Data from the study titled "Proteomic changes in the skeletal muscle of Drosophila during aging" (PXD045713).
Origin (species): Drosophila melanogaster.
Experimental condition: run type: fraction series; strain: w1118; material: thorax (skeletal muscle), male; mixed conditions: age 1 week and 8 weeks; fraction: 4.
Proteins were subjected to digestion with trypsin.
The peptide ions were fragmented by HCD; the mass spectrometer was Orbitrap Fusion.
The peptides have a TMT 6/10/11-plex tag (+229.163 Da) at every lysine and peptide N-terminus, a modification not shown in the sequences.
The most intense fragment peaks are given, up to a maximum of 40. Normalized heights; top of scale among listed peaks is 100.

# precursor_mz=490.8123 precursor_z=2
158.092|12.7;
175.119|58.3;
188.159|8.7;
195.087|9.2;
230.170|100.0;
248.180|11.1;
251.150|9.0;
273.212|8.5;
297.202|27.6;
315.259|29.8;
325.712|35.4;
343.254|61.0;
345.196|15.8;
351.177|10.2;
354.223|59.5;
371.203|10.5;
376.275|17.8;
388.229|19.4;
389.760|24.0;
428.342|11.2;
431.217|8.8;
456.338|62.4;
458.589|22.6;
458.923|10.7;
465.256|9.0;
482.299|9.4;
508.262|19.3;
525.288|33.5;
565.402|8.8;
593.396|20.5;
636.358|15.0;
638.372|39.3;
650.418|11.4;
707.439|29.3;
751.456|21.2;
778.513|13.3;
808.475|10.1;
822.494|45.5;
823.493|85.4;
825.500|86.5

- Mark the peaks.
  230.170 cleaved tag | 456.338 b2 | 343.254 b1 | 354.223 b5^2 | 175.119 y1 | 638.372 y6 | 325.712 b4^2 | 525.288 y5 | 315.259 a1 | 707.439 b5 | 593.396 b3 | 388.229 y4 | 508.262 y5-17 | 158.092 y1-17 | 650.418 b4 | 428.342 a2 | 371.203 y4-17 | 351.177 internal HGGV | 482.299 parent-17^2 | 195.087 internal HG | 251.150 internal IH | 565.402 a3

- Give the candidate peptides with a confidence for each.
    LIHGGVR (prob. 0.99)